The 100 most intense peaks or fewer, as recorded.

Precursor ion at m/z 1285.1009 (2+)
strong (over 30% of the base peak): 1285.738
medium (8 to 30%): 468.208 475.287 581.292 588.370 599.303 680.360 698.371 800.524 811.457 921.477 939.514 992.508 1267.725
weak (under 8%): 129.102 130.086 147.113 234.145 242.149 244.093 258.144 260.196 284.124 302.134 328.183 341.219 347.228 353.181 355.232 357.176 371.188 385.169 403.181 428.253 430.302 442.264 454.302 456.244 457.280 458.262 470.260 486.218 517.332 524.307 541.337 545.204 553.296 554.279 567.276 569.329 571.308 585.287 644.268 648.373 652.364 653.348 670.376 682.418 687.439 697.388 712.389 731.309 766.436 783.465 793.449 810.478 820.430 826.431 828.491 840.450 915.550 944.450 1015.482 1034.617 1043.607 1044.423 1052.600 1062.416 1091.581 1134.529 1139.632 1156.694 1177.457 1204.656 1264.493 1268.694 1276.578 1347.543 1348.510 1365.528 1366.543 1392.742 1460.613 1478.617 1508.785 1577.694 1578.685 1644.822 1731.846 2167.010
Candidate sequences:
* DSVTC[Carbamidomethyl]AGFSHDSTLVATGDMSGLLK (confident, 99%)
Modified residues: carbamidomethylation on C5
Formula: C107H173N29O40S2
Theoretical neutral mass: 2568.1836 Da
Matched intensity: 23%
Bonds covered: 17 of 24
Precursor neutral mass: 2568.187 Da
Residues whose order the peaks leave open: D1-V3, C5-F8, G18-D19, G22-L23
What each peak is:
- y1, 147.113
- y2, 260.196
- y4, 430.302
- y5, 517.332
- y6, 648.373
- y8, 820.430
- y9, 921.477
- y10, 992.508
- y11, 1091.581
- y12, 1204.656
- y13++, 653.348
- y14, 1392.742
- y16, 1644.822
- y17, 1731.846
- y21, 2167.010
- y22++, 1134.529
- b3, 302.134
- b4, 403.181
- b10, 1062.416
- b11, 1177.457
- b12, 1264.493
- b13, 1365.528
- b14, 1478.617
- b15, 1577.694
- y1-H2O, 129.102
- y1-NH3, 130.086
- b3-H2O, 284.124
- b4-H2O, 385.169
- b5-H2O, 545.204
- b10-H2O, 1044.423
- b13-H2O, 1347.543
- b14-H2O, 1460.613
- precursor-NH3++, 1276.578
- SGL internal, 258.144
- b13 isotope, 1366.543
- b15 isotope, 1578.685

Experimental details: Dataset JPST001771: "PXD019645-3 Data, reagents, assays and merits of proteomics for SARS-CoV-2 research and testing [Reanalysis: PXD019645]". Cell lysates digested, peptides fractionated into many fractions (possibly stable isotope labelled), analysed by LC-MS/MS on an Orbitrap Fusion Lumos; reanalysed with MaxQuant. Experimental condition: material: cells. Proteins were proteolysed with trypsin. Measurements were performed with Orbitrap Fusion Lumos as the instrument.